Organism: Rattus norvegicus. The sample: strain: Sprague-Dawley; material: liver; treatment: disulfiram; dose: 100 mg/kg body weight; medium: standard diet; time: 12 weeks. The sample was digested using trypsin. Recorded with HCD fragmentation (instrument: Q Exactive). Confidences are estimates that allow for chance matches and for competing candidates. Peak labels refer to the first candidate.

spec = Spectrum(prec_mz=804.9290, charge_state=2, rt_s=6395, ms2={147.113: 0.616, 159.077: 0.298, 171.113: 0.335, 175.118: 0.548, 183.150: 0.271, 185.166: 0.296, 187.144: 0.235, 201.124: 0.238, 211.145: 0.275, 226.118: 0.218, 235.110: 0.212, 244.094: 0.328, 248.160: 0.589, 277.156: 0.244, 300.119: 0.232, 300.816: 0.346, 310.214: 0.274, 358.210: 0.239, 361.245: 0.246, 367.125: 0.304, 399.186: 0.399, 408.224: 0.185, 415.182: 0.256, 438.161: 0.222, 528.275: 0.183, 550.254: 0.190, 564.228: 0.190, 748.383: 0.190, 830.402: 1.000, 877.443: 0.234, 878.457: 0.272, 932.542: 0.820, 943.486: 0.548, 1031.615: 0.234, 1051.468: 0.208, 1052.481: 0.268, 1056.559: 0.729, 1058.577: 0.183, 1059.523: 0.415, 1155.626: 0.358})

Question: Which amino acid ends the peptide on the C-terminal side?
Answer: K (lysine).

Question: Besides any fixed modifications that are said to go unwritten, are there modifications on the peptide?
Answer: No.

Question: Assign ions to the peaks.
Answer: 147.11 [y1]; 171.11 [b2]; 248.16 [y2]; 361.25 [y3]; 415.18 [b4]; 748.38 [y13++]; 932.54 [y8]; 1031.62 [y9]

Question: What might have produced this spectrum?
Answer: IGEDYVKDLSQLTK
Assignment confidence: 99%
Runners-up: none close

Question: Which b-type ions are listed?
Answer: b2 and b4.

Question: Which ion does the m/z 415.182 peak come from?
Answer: The peak at m/z 415.182 is the ion b4, which here means the first 4 residues (IGED), charge 1+.